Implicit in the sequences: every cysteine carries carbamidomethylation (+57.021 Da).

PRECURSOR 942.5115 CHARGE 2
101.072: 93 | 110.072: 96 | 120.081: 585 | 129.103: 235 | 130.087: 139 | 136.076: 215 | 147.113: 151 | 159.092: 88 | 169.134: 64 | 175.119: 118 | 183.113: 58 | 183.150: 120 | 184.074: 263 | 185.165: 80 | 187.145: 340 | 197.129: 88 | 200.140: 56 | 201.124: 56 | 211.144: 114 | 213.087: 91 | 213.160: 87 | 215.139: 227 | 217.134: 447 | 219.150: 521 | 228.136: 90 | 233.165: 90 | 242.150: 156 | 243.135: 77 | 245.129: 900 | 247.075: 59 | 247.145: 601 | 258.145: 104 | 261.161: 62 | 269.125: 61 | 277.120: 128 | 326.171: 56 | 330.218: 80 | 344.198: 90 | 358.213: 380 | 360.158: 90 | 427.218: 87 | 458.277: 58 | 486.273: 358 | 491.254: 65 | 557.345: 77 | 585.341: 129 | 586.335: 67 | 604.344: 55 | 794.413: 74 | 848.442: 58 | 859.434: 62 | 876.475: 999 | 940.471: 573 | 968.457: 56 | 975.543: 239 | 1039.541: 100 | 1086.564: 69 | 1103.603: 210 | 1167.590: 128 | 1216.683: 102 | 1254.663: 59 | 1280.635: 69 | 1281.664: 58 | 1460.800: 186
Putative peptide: VFIPFIQVPIGFGM(ox)FR
Estimated confidence: 90%
Also possible: none
Monoisotopic mass: 1883.0168 Da; Error: -4.4 ppm; Cleavages seen: 6 of 15; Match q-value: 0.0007; Protein match: Mitochondrial export translocase Oxa1 (oxa-1, Q7RVX1); Residues: 229-244; Organism: Neurospora crassa
Peaks accounted for: [(175.119, "y1"), (940.471, "y8"), (1039.541, "y9"), (1167.590, "y10"), (247.145, "b2"), (604.344, "b5"), (876.475, "y8-CH4SO"), (975.543, "y9-CH4SO"), (1103.603, "y10-CH4SO"), (1216.683, "y11-CH4SO"), (1460.800, "y13-CH4SO"), (586.335, "b5-H2O"), (219.150, "a2"), (358.213, "int(FIP)"), (486.273, "int(PFIQ)"), (585.341, "int(PFIQV)"), (101.072, "Q immonium"), (120.081, "F immonium")]

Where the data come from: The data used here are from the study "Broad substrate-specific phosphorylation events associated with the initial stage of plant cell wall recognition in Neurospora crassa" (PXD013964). Sampled organism(s): Neurospora crassa. Experimental condition: strain: FGSC 2489; genotype: wild type; medium: Vogel's salts, pre-grown on 2% sucrose; treatment: cellobiose; dose: 0.5%; time: 2 minute. The protease here was trypsin. Instrument = Q Exactive.